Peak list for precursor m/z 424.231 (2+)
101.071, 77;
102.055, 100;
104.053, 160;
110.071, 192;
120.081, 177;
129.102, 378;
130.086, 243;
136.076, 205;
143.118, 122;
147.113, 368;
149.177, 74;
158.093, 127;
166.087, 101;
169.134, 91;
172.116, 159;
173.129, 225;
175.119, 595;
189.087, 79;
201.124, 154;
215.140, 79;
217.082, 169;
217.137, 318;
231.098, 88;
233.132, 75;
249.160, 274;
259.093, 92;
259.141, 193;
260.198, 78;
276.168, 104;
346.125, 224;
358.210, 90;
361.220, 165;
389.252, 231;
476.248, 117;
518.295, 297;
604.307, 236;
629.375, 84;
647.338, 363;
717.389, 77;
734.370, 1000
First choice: ISEEITR, probability 0.99
Modified residues: none
Intensity explained: 52%
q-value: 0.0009
Protein: DNA integrity scanning protein DisA (disA, Q8RGW9)
Residues: 196-202
Taxon: Fusobacterium nucleatum
Measured neutral mass: 846.447 Da
Residues whose order the peaks leave open: none
Fragment annotation: y(6) (734.370), y(1) (175.119), y(5) (647.338), y(4) (518.295), y(3) (389.252), a(2) (173.129), int SEE (346.125), y(2)-NH3 (259.141), int SE (217.082), b(2) (201.124), y(1)-NH3 (158.093), y(2) (276.168), imm. E (102.055), int EE (259.093), int EE-CO (231.098), int SE-CO (189.087), int IT (215.140)
Probable second peptide in the scan: MLQDSVR/2 at m/z 424.72, with y(3) (361.220), y(4) (476.248), y(5) (604.307), y(6) (717.389)

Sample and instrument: The sample under study is from Fusobacterium nucleatum subsp. nucleatum ATCC 23726. Recorded for this sample: strain: ATCC 23726; material: cells; genome: NZ_CP028109.1. The proteins were cleaved with trypsin. Instrument and fragmentation method: Orbitrap Fusion, HCD.